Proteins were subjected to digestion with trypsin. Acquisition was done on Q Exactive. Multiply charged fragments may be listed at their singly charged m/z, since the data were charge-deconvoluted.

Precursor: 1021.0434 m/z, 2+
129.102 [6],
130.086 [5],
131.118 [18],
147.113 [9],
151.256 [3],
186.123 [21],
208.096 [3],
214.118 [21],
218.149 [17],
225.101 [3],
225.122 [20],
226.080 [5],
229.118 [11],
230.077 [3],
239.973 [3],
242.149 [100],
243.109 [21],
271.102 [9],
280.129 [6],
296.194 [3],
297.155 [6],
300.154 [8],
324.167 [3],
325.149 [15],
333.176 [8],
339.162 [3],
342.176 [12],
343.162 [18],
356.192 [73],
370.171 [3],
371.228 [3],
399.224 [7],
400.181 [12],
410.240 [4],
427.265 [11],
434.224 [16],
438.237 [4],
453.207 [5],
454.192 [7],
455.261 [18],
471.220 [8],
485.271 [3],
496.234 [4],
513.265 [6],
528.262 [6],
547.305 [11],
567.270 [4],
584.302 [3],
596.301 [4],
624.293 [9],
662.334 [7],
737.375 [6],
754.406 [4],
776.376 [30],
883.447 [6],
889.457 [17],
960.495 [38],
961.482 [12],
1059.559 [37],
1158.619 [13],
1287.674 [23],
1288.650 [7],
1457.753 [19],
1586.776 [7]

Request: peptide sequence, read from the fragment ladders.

Charge 2+ and m/z 1021.0434 put the neutral mass of the precursor at 2040.072 Da.

Start at 19.018 (water plus a proton) and follow the y series from the C-terminus:
y1 147.113: +128.095 = K
y2 218.149: +71.036 = A
y3 333.176: +115.027 = D
y4 434.224: +101.048 = T
y5 547.305: +113.081 = L/I
y6 662.334: +115.029 = D
y7 776.376: +114.042 = N
y8 889.457: +113.081 = L/I
y9 960.495: +71.038 = A
y10 1059.559: +99.064 = V
y12 1287.674: +228.115 = maybe D + L/I, or E + V; order not shown
Subtracting the last y ion from MH+: 753.41 = a gap that this step does not resolve

b series, read from the N-terminus, starting from a proton (1.007):
b2 242.149: +241.142 = maybe L/I + Q; order not shown
b3 356.192: +114.043 = N
b4 455.261: +99.069 = V
b5 584.302: +129.041 = E
b7 754.406: +170.104 = maybe A + V, or G + L/I; order not shown
b8 883.447: +129.041 = E

From b 883.447, y 1059.559 and the neutral mass: 99.08 = V

From these steps alone: <gap 241.142>NVE<gap 170.104>EVVALNDLTDAK. Any L could be I.

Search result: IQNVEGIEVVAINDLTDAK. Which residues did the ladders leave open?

- IQ: calculated 241.143, observed 241.142
- GI: calculated 170.106, observed 170.104
Whole peptide: calculated 2040.074 Da, measured 2040.072.

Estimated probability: 0.99
What each peak is: 242.149 -> b2; 356.192 -> b3; 960.495 -> y9; 1059.559 -> y10; 776.376 -> y7; 1287.674 -> y12; 186.123 -> int NV-CO; 243.109 -> int QN; 214.118 -> int NV; 225.122 -> b2-NH3; 343.162 -> int NVE; 455.261 -> b4; 889.457 -> y8; 218.149 -> y2; 434.224 -> y4; 325.149 -> int NVE-H2O; 342.176 -> int QNV; 400.181 -> int NVEG; 229.118 -> int VE; 547.305 -> y5; 427.265 -> a4; 147.113 -> y1; 624.293 -> b6-NH3; 471.220 -> int QNVE; 333.176 -> y3; 300.154 -> int EGI; 399.224 -> int VEGI; 662.334 -> y6; 737.375 -> b7-NH3; 129.102 -> y1-H2O; 883.447 -> b8; 130.086 -> y1-NH3; 754.406 -> b7; 567.270 -> b5-NH3; 438.237 -> b4-NH3; 584.302 -> b5; 339.162 -> b3-NH3; 230.077 -> int ND